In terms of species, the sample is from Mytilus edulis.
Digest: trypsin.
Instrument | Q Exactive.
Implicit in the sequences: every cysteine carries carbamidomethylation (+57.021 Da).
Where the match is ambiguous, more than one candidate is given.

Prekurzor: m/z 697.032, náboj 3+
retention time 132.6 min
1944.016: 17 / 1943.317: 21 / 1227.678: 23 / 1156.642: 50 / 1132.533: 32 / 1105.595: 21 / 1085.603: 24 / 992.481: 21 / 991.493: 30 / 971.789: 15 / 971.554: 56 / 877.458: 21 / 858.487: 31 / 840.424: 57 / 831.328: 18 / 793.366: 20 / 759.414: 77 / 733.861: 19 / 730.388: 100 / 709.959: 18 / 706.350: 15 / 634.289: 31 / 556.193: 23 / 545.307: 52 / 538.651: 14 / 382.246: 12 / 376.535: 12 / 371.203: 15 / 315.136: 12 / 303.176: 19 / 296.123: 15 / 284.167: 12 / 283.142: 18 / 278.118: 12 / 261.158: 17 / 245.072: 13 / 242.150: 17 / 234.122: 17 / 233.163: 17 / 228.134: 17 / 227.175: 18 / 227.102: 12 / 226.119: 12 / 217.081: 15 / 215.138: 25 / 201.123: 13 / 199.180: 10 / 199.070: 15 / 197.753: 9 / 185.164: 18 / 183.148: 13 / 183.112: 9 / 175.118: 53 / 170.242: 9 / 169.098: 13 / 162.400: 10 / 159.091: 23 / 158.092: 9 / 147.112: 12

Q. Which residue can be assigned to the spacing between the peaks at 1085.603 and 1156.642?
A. The observed gap, 71.039, agrees with the residue mass of alanine (A), 71.037.

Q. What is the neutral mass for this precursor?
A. 2088.074 Da = 3 × (m/z − 1.00728).

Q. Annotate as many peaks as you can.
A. 147.112 -> y1, 169.098 -> b2-18, 228.134 -> GVA internal, 242.150 -> VAA internal, 284.167 -> y2, 371.203 -> y3, 759.414 -> y6, 858.487 -> y7, 971.554 -> y8, 1085.603 -> y9, 1156.642 -> y10, 1227.678 -> y11

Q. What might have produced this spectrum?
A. VSENFEGVAANLVFQLSHK
Confidence: 90%
Lower-ranked matches: none

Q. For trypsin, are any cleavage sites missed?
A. None were missed.

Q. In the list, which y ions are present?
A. y1, y2, y3, y6, y7, y8, y9, y10 and y11.